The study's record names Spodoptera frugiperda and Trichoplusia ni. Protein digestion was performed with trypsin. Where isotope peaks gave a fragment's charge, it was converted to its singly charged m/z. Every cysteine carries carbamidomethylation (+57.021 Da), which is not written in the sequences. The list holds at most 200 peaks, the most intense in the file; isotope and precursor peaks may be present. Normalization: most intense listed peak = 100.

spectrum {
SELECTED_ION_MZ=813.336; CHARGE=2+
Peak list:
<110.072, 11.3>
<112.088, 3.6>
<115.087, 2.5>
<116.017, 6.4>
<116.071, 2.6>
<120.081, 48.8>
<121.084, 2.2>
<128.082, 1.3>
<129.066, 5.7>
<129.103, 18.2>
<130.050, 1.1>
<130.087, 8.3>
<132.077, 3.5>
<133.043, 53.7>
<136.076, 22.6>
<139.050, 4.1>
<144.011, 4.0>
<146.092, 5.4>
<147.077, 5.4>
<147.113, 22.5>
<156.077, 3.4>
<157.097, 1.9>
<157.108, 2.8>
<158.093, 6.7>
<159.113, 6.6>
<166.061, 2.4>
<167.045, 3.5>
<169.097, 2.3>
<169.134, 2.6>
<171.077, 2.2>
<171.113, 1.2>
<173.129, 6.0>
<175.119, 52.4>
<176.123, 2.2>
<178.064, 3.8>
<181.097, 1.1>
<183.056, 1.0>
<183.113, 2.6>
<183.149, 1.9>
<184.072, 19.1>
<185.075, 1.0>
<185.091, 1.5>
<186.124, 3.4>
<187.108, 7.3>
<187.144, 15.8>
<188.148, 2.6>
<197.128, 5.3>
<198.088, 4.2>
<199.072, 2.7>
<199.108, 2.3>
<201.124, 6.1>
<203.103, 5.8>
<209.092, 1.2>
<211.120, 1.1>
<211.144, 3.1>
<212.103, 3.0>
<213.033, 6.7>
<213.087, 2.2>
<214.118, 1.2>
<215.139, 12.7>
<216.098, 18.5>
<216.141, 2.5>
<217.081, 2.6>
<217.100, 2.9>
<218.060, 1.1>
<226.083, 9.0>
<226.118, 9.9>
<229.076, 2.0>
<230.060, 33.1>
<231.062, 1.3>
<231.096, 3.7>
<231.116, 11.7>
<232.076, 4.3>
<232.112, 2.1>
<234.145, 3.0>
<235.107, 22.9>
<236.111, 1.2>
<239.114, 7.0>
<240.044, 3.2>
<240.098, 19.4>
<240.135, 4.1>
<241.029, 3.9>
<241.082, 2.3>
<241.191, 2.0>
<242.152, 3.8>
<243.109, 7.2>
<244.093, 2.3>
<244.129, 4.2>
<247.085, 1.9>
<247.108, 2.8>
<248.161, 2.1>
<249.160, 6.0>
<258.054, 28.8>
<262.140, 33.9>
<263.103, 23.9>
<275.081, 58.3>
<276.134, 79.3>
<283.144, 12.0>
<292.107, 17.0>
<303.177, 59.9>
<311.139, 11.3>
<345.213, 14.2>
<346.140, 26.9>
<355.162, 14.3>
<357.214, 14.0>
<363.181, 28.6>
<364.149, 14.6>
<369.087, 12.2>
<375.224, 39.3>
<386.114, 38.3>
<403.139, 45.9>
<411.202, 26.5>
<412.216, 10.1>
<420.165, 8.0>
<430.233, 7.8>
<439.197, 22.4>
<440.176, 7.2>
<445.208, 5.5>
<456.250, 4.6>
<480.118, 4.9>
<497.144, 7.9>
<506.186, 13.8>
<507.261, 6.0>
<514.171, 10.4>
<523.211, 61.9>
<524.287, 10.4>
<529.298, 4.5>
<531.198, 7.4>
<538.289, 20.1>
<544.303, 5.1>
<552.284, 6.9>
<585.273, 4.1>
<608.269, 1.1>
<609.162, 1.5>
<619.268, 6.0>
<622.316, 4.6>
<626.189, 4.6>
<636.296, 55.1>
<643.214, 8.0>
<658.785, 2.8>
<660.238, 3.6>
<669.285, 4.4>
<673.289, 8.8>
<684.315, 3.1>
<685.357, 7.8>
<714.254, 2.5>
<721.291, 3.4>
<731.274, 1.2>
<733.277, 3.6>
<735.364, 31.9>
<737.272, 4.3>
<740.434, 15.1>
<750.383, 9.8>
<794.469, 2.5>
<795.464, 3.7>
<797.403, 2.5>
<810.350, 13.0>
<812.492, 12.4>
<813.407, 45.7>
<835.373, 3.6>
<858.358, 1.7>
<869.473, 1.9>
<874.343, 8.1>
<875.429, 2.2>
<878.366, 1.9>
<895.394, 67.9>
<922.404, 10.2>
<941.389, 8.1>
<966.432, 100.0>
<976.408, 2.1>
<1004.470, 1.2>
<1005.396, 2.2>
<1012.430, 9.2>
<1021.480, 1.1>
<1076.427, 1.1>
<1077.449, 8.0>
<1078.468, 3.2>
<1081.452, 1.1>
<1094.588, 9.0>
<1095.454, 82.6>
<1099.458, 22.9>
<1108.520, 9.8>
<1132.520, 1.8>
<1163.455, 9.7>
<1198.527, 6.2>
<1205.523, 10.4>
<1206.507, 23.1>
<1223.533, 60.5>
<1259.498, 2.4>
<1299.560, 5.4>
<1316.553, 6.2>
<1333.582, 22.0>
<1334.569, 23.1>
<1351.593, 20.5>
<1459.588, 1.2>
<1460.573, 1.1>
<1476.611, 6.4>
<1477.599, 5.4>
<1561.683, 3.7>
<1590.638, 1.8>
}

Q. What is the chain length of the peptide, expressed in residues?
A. Residues: 13.

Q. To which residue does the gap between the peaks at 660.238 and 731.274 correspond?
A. They sit 71.036 apart, and that matches alanine (A) (residue mass 71.037).

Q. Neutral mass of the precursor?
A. It comes to 1624.657 Da, via (m/z − 1.00728) × 2.

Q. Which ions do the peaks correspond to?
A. 175.119 [y1+] | 363.181 [y3+] | 523.211 [y4+] | 636.296 [y5+] | 735.364 [y6+] | 895.394 [y7+] | 966.432 [y8+] | 1223.533 [y10+] | 1351.593 [y11+] | 275.081 [b2+] | 403.139 [b3+] | 531.198 [b4+] | 660.238 [b5+] | 731.274 [b6+] | 157.108 [y1-H2O+] | 158.093 [y1-NH3+] | 506.186 [y4-NH3+] | 619.268 [y5-NH3+] | 878.366 [y7-NH3+] | 1205.523 [y10-H2O+] | 1206.507 [y10-NH3+] | 1333.582 [y11-H2O+] | 1334.569 [y11-NH3+] | 258.054 [b2-NH3+] | 386.114 [b3-NH3+] | 514.171 [b4-NH3+] | 643.214 [b5-NH3+] | 714.254 [b6-NH3+] | 133.043 [a1+] | 247.085 [a2+] | 218.060 [int. CG] | 232.076 [int. AC] | 243.109 [int. NQ] | 112.088 [imm. R-NH3] | 176.123 [y1+ iso1]

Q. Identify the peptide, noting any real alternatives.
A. CNQQEACVICGMR [0.99]

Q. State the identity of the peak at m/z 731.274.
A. That peak, m/z 731.274, is b6+: the first 6 residues (CNQQEA), charge 1+.

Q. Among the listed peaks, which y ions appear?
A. y1, y3, y4, y5, y6, y7, y8, y10 and y11.